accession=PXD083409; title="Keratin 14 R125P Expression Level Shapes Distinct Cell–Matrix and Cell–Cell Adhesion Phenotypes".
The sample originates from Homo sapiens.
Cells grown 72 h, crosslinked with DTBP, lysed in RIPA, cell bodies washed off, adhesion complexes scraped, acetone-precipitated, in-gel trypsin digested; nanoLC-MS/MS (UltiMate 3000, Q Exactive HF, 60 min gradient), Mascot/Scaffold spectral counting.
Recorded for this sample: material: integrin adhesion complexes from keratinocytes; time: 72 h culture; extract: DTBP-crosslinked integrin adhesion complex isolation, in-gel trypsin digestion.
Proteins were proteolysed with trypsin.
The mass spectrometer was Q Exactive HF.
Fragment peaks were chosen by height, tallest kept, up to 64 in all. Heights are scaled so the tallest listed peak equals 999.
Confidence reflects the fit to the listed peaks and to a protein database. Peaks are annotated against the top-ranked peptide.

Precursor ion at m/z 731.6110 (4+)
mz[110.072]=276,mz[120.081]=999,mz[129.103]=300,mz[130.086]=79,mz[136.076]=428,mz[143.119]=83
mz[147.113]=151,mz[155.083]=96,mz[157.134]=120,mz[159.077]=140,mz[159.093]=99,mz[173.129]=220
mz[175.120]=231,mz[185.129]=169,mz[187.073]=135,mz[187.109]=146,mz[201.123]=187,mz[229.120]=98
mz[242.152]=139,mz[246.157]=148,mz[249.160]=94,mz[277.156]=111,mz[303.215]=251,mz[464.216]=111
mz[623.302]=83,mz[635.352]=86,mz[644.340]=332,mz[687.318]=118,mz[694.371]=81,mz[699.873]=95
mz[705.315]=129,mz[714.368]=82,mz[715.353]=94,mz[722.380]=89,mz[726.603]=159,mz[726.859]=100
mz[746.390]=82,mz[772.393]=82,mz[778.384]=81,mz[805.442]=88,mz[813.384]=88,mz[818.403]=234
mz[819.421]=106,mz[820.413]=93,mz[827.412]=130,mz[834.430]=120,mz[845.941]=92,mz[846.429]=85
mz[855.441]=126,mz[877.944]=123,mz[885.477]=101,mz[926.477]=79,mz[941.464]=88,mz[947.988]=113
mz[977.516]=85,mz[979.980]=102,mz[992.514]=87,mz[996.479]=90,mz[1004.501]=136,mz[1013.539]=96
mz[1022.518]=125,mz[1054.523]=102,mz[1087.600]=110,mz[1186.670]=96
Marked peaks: 175.120 is y1+ +R; 303.215 is y2+ +K; 644.340 is y5+ +PED; 772.393 is y6+ +Q; 885.477 is y7+ +L; 1013.539 is y8+ +Q; 834.430 is y13++; 877.944 is y14++ +S; 979.980 is y16++ +GF; 464.216 is b4+; 705.315 is b7+ +PGS; 818.403 is b8+ +L; 845.941 is y14-CH4SO++; 947.988 is y16-CH4SO++; 687.318 is b7-H2O+; 1004.501 is b10-H2O+; 155.083 is internal-PG; 157.134 is internal-LA-CO; 173.129 is internal-SL-CO; 185.129 is internal-LA; 201.123 is internal-SL; 242.152 is internal-QL; 110.072 is Imm-H; 120.081 is Imm-F; 136.076 is Imm-Y; 159.093 is Imm-W
Shortlist:
1. KYGDPGSLFGFSLAM(+15.99)HWQLQPEDKR | 99%
Molecular formula: C133H195N35O38S
Monoisotopic mass: 2922.4123 Da
Share of listed intensity explained: 55%
Order not fixed by the main ion series: K1-D4, P5-S7, G10-F11, L13-W17, P21-D23